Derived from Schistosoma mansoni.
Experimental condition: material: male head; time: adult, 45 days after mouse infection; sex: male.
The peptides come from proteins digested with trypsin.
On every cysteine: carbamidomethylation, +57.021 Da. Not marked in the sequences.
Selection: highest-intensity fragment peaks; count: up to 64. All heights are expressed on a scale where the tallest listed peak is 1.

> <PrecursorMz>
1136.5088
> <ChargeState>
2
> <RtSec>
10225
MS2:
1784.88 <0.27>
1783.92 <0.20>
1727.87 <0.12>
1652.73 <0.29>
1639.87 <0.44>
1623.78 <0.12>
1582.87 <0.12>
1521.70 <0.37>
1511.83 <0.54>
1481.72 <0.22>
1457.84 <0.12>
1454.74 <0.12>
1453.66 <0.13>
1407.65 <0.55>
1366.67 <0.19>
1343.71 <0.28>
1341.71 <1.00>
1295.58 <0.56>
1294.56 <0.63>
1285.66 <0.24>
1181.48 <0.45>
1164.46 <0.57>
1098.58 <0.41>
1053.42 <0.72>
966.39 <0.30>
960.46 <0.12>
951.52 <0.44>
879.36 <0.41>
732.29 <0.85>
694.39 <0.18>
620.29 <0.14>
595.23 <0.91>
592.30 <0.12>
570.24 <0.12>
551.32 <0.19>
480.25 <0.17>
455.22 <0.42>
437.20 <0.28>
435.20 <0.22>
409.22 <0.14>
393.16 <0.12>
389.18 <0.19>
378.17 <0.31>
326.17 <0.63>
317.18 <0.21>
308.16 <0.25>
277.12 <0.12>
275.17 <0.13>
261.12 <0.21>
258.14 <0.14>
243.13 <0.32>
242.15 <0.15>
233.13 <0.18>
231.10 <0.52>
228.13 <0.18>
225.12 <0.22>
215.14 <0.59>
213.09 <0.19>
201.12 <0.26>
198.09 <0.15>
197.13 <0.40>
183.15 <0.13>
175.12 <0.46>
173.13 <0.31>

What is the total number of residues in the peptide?
19 residues.

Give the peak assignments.
ion	m/z
y3+ +GAK	275.17
y4+ +C	435.20
y5+ +C	595.23
y6+ +H	732.29
y7+ +F	879.36
y8+ +S	966.39
y9+ +S	1053.42
y10+ +Q	1181.48
y11+ +I	1294.56
y12+ +L	1407.65
y13+ +N	1521.70
y14+ +M	1652.73
b2+ +EI	243.13
b5+ +TEF	620.29
y2-NH3+	201.12
y3-NH3+	258.14
y10-NH3+	1164.46
b2-H2O+	225.12
b3-H2O+	326.17
b4-H2O+	455.22
b8-H2O+	960.46
a2+	215.14
a5+	592.30
internal TE-H2O	213.09
internal NL	228.13
internal TE	231.10
internal IQ	242.15
internal EF	277.12
internal TEF	378.17
internal FMN	393.16

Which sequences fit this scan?
1. EITEFMNLIQSSFHCCGAK (99%)

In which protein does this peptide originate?
23 kDa integral membrane protein (P19331), residues 130 to 148; it is shared, with other genes numbering 1.

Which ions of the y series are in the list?
y3, y4, y5, y6, y7, y8, y9, y10, y11, y12, y13 and y14.

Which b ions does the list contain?
b2 and b5.

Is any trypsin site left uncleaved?
Missed cleavages: none.